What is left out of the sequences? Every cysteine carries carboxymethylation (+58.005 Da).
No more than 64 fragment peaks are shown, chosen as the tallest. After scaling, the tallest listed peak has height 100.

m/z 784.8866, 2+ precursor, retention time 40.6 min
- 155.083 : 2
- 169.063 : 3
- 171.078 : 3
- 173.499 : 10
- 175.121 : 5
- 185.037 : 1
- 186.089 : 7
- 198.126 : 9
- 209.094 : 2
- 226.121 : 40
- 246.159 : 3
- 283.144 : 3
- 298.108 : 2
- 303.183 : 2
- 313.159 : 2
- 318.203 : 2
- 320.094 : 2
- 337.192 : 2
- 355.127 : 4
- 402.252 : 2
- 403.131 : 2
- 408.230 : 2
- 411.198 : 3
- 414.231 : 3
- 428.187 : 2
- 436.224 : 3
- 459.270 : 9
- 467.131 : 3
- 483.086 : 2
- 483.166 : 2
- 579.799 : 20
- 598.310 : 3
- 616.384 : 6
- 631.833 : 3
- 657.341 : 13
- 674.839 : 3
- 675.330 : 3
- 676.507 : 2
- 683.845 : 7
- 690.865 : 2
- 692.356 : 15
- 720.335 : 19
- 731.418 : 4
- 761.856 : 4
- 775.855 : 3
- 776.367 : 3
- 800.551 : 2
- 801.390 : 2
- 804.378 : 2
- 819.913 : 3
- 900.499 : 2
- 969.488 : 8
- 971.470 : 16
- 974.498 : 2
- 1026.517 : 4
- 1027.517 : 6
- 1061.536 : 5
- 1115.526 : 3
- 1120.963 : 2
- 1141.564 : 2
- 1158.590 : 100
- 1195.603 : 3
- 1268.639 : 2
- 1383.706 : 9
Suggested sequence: GQPQPSNEDTLVQR, secure, 99%
Modified residues: none
Formula: C64H105N21O25
Theoretical neutral mass: 1567.7590 Da
Precursor error: -0.3 ppm
Explained intensity: 60%
Backbone bonds with an ion: 10 of 13
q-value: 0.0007
Ion assignments:
- y1, 175.121
- y2, 303.183
- y3, 402.252
- y5, 616.384
- y6, 731.418
- y8, 974.498
- y9, 1061.536
- y10, 1158.590
- y10 2+, 579.799
- y12, 1383.706
- y12 2+, 692.356
- b2, 186.089
- b3, 283.144
- b4, 411.198
- y10-NH3, 1141.564
- y11-H2O, 1268.639
- y12-NH3 2+, 683.845
- b2-NH3, 169.063
- internal QP-CO, 198.126
- internal QP, 226.121
- internal PSNE, 428.187

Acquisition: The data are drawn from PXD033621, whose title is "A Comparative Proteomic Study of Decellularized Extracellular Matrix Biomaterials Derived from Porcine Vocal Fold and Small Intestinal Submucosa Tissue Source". Derived from Sus scrofa. The proteins underwent trypsin digestion. Data were collected on Orbitrap Fusion.